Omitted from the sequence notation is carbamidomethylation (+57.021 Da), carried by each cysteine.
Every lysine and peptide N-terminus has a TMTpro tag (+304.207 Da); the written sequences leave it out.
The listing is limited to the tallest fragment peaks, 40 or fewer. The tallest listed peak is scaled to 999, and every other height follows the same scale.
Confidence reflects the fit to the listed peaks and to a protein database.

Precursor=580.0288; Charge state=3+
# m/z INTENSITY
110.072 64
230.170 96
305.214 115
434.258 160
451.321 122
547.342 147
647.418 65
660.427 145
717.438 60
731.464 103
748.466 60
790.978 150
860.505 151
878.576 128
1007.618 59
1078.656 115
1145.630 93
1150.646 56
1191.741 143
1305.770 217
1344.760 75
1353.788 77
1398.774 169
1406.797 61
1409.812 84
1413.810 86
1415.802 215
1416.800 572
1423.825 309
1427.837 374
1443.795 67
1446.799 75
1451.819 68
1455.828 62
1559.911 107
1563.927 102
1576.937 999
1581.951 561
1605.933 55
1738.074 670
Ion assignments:
| m/z | ion |
|---|---|
| 451.321 | y1 +K |
| 878.576 | y5 |
| 1007.618 | y6 +E |
| 1078.656 | y7 +A |
| 1191.741 | y8 +L |
| 434.258 | b1 +E |
| 547.342 | b2 +I |
| 660.427 | b3 +L |
| 731.464 | b4 +A |
| 860.505 | b5 +E |
| 647.418 | y3-NH3 |
| 748.466 | y4-NH3 |
| 1738.074 | prec |
| 305.214 | intact tag |
Assignment: EILAELTGRK
Match confidence: confident
Modified residues: only the fixed ones; Formula: C65[13C]14H138N16[15N]4O22; Precursor mass error: +0.0 ppm; Cleavages seen: 6 of 9; Protein's organism: Homo sapiens; Residues whose order the peaks leave open: L6-R9

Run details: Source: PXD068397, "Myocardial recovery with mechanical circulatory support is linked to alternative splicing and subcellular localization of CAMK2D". This sample is of Homo sapiens origin. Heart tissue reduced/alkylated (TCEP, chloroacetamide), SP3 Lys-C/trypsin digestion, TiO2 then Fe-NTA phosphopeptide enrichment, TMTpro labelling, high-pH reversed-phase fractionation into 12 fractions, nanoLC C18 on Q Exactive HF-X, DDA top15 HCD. The peptides come from proteins digested with trypsin. Spectrometer: Q Exactive HF-X. Charge deconvolution was applied to those fragments whose charge was readable.